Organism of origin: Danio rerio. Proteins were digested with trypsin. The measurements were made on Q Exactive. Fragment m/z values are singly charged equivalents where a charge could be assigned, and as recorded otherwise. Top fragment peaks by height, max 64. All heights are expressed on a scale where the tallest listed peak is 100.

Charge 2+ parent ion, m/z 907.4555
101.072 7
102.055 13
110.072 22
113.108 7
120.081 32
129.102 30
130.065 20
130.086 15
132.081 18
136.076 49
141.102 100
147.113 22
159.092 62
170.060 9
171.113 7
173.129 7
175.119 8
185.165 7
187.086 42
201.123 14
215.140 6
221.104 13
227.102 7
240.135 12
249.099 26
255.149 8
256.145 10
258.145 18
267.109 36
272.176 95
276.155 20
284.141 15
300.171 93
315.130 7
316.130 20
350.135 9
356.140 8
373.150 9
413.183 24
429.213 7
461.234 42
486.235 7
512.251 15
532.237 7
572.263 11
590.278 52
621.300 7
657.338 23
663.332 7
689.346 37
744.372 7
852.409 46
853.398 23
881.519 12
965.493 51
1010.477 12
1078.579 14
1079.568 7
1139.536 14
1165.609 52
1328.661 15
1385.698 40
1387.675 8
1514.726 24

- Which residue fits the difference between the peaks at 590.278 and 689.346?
  Delta = 99.068; match: valine (V) (residue mass 99.068).

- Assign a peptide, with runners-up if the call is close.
  1. LWEGYSLLYVEGQEK (firm, 99%)

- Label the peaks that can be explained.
  y1+ (147.113), y2+ (276.155), y4+ (461.234), y5+ (590.278), y6+ (689.346), y7+ (852.409), y8+ (965.493), y9+ (1078.579), y10+ (1165.609), y11+ (1328.661), y12+ (1385.698), y13+ (1514.726), b2+ (300.171), b3+ (429.213), b4+ (486.235), y1-H2O+ (129.102), y1-NH3+ (130.086), y2-H2O+ (258.145), y5-H2O+ (572.263), a2+ (272.176), SL-CO internal (173.129), SL internal (201.123), EGQ internal (315.130), WE internal (316.130), EGY internal (350.135), WEG internal (373.150), imm Q (101.072), imm E (102.055), imm Y (136.076), imm W (159.092)

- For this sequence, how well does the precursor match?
  The m/z should be 907.4540 in theory, so the error is +1.7 ppm.

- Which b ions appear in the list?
  b2, b3 and b4.